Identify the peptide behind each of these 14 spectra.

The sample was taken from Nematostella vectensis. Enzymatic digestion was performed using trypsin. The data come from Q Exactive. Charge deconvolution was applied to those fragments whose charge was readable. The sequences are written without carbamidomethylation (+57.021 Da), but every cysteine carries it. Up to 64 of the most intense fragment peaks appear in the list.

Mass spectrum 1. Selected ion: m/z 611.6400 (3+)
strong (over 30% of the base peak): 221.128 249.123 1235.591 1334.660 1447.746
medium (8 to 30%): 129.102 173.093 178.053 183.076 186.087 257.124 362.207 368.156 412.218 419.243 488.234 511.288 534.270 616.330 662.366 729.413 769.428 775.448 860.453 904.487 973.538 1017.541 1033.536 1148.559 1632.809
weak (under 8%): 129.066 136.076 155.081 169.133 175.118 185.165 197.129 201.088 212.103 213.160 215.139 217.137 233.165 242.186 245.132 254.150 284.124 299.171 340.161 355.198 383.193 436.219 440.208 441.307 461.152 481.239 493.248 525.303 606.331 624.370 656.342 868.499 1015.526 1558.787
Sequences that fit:
#1 EAGQLVSDEELKDMIR (99%)
Protein match: EF-hand domain-containing protein (NEMVEDRAFT_v1g161862, A7RRE8)
Explained peaks:
129.066: internal AG
173.093: a2
175.118: y1
183.076: b2-H2O
185.165: internal LV-CO
186.087: internal GQ
201.088: b2
213.160: internal LV
217.137: internal MI-CO
242.186: internal LK
245.132: internal MI
257.124: internal AGQ
299.171: internal GQL
368.156: b4-H2O
419.243: y3
461.152: internal SDEE
481.239: b5-H2O
534.270: y4
662.366: y5
775.448: y6
904.487: y7
1015.526: y8-H2O
1033.536: y8
1148.559: y9
1235.591: y10
1334.660: y11
1447.746: y12
1558.787: y13-NH3
1632.809: y14

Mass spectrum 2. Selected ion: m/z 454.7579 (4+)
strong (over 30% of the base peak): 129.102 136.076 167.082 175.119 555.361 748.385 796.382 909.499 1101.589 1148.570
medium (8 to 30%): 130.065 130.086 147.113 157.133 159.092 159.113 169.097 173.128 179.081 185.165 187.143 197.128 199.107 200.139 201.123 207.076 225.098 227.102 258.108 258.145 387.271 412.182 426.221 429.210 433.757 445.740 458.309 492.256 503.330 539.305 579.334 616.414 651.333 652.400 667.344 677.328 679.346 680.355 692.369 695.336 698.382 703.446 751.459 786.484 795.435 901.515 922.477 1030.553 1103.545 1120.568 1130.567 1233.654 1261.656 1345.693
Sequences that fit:
#1 KGQDLKDHPEIPALVR (90%)
Protein match: C2 domain-containing protein (NEMVEDRAFT_v1g98802, A7RZG6)
Explained peaks:
169.097: b2-NH3
175.119: y1
387.271: y3
412.182: b4-NH3
429.210: b4
458.309: y4
555.361: y5
922.477: b8
1120.568: a10
1130.567: b10-H2O
1148.570: b10
1233.654: a11
1261.656: b11

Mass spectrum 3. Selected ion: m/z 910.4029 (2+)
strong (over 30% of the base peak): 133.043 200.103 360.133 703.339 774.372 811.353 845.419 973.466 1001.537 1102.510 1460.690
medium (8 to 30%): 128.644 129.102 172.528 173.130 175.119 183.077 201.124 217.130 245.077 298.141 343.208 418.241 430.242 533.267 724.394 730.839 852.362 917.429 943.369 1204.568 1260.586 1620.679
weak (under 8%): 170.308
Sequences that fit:
#1 VTDEDGTEGAAASGESPAR (99%)
Protein match: cGMP-dependent protein kinase interacting domain-containing protein (NEMVEDRAFT_v1g241439, A7RXW0)
Explained peaks:
173.130: a2
175.119: y1
200.103: internal GAA
201.124: b2
245.077: internal DE
298.141: b3-H2O
343.208: y3
430.242: y4
703.339: y7
774.372: y8
845.419: y9
852.362: y18-NH3(2+)
973.466: y11
1102.510: y12
1260.586: y14

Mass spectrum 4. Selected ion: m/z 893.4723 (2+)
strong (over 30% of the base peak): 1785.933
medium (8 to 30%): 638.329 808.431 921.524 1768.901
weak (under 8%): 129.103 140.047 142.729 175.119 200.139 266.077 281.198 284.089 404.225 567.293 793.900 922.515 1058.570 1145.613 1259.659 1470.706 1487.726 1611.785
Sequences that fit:
#1 AKVNNNSHLGLAYTQR (99%)
Protein match: Voltage-dependent anion-selective channel protein 2 (NEMVEDRAFT_v1g194326, A7SWS9)
Explained peaks:
175.119: y1
200.139: b2
281.198: b3-H2O
404.225: y3
567.293: y4
638.329: y5
793.900: y14(2+)
808.431: y7
921.524: y8
1058.570: y9
1145.613: y10
1259.659: y11
1470.706: y13-NH3
1487.726: y13
1785.933: parent

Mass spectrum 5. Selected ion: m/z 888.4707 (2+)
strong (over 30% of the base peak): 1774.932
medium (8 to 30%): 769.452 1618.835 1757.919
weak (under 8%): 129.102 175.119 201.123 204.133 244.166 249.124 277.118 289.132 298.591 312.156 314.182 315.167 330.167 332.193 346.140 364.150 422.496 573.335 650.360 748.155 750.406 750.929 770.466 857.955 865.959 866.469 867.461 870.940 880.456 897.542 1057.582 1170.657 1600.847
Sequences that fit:
#1 FESLELCKPVLQQGK (99%)
Protein match: Clathrin heavy chain (NEMVEDRAFT_v1g163153, A7RVC0)
Explained peaks:
129.102: y1-H2O
204.133: y2
249.124: a2
277.118: b2
312.156: internal ESL-H2O
314.182: y3-H2O
315.167: y3-NH3
330.167: internal ESL
332.193: y3
346.140: b3-H2O
364.150: b3
573.335: y5
650.360: y11(2+)
750.406: y13(2+)
769.452: y7
897.542: y8
1057.582: y9
1170.657: y10

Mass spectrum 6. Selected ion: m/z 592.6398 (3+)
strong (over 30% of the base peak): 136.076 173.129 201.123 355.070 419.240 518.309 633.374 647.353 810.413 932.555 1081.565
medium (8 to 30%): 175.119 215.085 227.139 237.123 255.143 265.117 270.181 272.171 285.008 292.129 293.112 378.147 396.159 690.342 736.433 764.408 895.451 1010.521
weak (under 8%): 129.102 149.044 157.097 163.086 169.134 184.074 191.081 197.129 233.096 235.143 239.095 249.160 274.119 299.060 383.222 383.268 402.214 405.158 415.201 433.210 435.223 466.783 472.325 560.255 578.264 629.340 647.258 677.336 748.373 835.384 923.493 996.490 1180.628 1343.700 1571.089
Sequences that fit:
#1 SIMTYVASLYEVFPR (99%)
Protein match: Calponin-homology (CH) domain-containing protein (NEMVEDRAFT_v1g211305, A7SF38)
Explained peaks:
136.076: immonium Y
173.129: a2
175.119: y1
201.123: b2
215.085: internal MT-H2O
233.096: internal MT
237.123: internal TY-CO
255.143: y2-NH3
265.117: internal TY
272.171: y2
293.112: internal YE
378.147: internal MTY-H2O
396.159: internal MTY
402.214: y3-NH3
415.201: b4-H2O
419.240: y3
433.210: b4
435.223: internal TYVA
518.309: y4
578.264: b5-H2O
629.340: y5-H2O
647.353: y5
677.336: b6-H2O
748.373: b7-H2O
810.413: y6
923.493: y7
1010.521: y8
1081.565: y9
1180.628: y10
1343.700: y11

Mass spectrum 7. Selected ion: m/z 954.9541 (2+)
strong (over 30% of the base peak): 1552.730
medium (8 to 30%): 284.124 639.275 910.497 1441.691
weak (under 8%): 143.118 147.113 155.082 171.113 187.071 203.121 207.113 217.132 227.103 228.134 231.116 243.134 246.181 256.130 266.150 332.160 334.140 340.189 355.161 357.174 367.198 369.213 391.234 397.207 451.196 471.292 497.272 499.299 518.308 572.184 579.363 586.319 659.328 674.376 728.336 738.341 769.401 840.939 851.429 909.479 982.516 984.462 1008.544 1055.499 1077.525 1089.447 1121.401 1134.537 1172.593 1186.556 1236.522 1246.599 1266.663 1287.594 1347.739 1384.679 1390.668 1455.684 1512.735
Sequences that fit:
#1 AVGEPPATMACSCLFAVK (99%)
Protein match: Aldehyde oxidase/xanthine dehydrogenase second molybdopterin binding domain-containing protein (NEMVEDRAFT_v1g72086, A7SYC2)
Explained peaks:
143.118: a2
147.113: y1
171.113: b2
187.071: internal GE
227.103: internal EP
228.134: b3
246.181: y2
266.150: internal PPA
284.124: internal GEP
357.174: b4
367.198: internal PPAT
728.336: y13(2+)
984.462: y8
1055.499: y9
1287.594: y11
1455.684: y13
1552.730: y14

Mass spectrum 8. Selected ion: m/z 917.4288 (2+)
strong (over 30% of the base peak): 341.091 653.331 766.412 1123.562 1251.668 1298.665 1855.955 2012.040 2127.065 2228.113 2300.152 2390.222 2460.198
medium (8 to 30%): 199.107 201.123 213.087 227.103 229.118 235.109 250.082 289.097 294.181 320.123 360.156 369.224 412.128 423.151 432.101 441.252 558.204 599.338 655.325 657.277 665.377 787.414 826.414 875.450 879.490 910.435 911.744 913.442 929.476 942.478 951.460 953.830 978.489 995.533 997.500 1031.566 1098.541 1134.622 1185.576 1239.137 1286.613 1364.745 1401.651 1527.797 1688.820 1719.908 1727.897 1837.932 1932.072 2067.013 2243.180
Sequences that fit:
#1 GFDIDTSFFTGNYPPR (90%)
Protein match: Allantoate amidinohydrolase (NEMVEDRAFT_v1g235970, A7SUH3)
Explained peaks:
320.123: b3
369.224: y3
951.460: y8
1098.541: y9
1185.576: y10
1286.613: y11
1401.651: y12

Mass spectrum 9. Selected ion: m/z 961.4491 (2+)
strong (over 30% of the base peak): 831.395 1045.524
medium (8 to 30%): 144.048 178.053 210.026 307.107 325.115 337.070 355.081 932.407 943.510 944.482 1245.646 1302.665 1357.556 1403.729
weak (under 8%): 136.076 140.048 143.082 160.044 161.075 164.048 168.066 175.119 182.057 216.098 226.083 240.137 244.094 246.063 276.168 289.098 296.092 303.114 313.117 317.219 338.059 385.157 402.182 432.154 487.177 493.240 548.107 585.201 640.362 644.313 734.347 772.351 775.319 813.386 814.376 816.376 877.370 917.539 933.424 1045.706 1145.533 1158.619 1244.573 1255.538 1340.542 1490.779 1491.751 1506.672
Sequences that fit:
#1 GMNESTGSLTLPSNQETR (99%)
Protein match: AP-3 complex subunit beta C-terminal domain-containing protein (NEMVEDRAFT_v1g132142, A7SUC1)
Explained peaks:
161.075: a2
175.119: y1
216.098: internal NE-CO
226.083: internal NE-H2O
244.094: internal NE
276.168: y2
303.114: b3
432.154: b4
734.347: y6
813.386: y7-H2O
814.376: y7-NH3
831.395: y7
877.370: b9
944.482: y8
1045.524: y9
1158.619: y10
1245.646: y11
1302.665: y12
1403.729: y13

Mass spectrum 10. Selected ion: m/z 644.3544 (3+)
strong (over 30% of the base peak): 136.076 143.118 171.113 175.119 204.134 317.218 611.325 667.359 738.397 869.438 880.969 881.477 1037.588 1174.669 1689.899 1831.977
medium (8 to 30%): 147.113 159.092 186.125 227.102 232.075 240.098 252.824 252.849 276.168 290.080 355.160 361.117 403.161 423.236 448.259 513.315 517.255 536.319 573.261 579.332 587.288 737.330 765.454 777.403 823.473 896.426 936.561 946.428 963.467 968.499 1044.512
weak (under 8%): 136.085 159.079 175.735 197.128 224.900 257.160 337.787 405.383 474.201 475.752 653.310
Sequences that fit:
#1 VAACELLHTLVLYMLGK (99%)
Protein match: DNA-dependent protein kinase catalytic subunit (NEMVEDRAFT_v1g126379, A7SPU0)
Explained peaks:
136.076: immonium Y
143.118: a2
147.113: y1
171.113: b2
186.125: y2-H2O
204.134: y2
232.075: internal AC
290.080: internal CE
317.218: y3
361.117: internal ACE
403.161: internal CEL
448.259: y4
474.201: internal ACEL
579.332: y10-NH3(2+)
611.325: y5
765.454: y13(2+)
823.473: y7
880.969: y15(2+)
881.477: y15(2+) iso1
936.561: y8
1037.588: y9
1174.669: y10
1689.899: y14
1831.977: y16

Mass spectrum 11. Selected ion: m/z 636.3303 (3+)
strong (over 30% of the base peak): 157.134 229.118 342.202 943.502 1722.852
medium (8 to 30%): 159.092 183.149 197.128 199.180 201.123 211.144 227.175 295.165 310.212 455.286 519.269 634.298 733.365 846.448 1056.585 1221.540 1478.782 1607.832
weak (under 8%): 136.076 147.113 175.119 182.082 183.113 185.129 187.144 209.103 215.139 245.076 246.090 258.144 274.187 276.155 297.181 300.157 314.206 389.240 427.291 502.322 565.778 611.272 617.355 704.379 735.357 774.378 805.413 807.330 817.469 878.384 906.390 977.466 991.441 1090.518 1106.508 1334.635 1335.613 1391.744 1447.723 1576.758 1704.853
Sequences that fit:
#1 AIDESGRFDVISDLLEK (99%)
Protein match: SH2 domain-containing protein (NEMVEDRAFT_v1g238125, A7RGQ1)
Explained peaks:
147.113: y1
157.134: a2
185.129: b2
258.144: y2-H2O
276.155: y2
300.157: b3
342.202: internal DLL
389.240: y3
502.322: y4
617.355: y5
704.379: y6
817.469: y7
991.441: b9
1090.518: b10
1391.744: y12
1478.782: y13
1607.832: y14
1704.853: y15-H2O
1722.852: y15

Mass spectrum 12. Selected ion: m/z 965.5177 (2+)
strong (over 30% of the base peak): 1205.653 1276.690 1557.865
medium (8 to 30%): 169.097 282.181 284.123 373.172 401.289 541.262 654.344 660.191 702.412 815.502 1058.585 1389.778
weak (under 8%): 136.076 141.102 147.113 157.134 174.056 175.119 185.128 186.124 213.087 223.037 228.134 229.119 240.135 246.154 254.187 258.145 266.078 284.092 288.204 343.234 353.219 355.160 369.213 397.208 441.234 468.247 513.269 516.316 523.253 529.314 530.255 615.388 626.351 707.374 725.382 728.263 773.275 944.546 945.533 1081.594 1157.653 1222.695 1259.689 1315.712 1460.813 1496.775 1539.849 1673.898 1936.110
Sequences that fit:
#1 SGIDPAIAFNELSVDLIR (99%)
Protein match: Acyl-coenzyme A oxidase (NEMVEDRAFT_v1g170851, A7SI32)
Explained peaks:
141.102: internal PA-CO
157.134: internal AI-CO
169.097: internal PA
175.119: y1
185.128: internal AI
213.087: internal DP
229.119: internal ID
240.135: b3-H2O
258.145: b3
282.181: internal PAI
284.123: internal DPA
288.204: y2
353.219: internal PAIA
355.160: b4-H2O
373.172: b4
397.208: internal IDPA
401.289: y3
513.269: a6
516.316: y4
523.253: b6-H2O
541.262: b6
615.388: y5
626.351: a7
654.344: b7
702.412: y6
707.374: b8-H2O
725.382: b8
815.502: y7
944.546: y8
1058.585: y9
1205.653: y10
1276.690: y11
1389.778: y12
1460.813: y13
1539.849: y14-H2O
1557.865: y14

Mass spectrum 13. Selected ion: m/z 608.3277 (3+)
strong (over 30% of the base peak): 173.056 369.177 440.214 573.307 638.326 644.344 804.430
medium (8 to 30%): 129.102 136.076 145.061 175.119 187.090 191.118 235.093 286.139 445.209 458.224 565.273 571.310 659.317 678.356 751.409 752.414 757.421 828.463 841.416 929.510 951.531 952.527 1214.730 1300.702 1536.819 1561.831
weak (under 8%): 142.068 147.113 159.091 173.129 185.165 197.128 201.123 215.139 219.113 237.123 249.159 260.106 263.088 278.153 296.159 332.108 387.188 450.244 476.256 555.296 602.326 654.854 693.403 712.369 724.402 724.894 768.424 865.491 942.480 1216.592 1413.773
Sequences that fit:
#1 KLGLSPDGLTYLDQFR (99%)
Protein match: WASH complex subunit 4 (NEMVEDRAFT_v1g182990, A7RX82)
Explained peaks:
136.076: immonium Y
175.119: y1
286.139: internal DGL
387.188: internal DGLT
450.244: y3
565.273: y4
573.307: b11(2+)
602.326: parent-H2O(3+)
678.356: y5
693.403: b7-H2O
751.409: b14(2+)
768.424: b8
841.416: y6
942.480: y7

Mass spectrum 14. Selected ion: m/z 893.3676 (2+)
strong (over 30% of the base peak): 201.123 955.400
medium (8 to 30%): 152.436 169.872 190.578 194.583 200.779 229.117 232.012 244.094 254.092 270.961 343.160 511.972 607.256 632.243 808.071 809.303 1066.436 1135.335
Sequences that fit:
#1 DINECAQPNHGCQDK (90%)
Protein match: Uncharacterized protein (NEMVEDRAFT_v1g243799, A7S9P5)
Explained peaks:
201.123: a2
229.117: b2
244.094: internal NE
343.160: b3
607.256: y5
632.243: b5
955.400: y8
1066.436: y9-NH3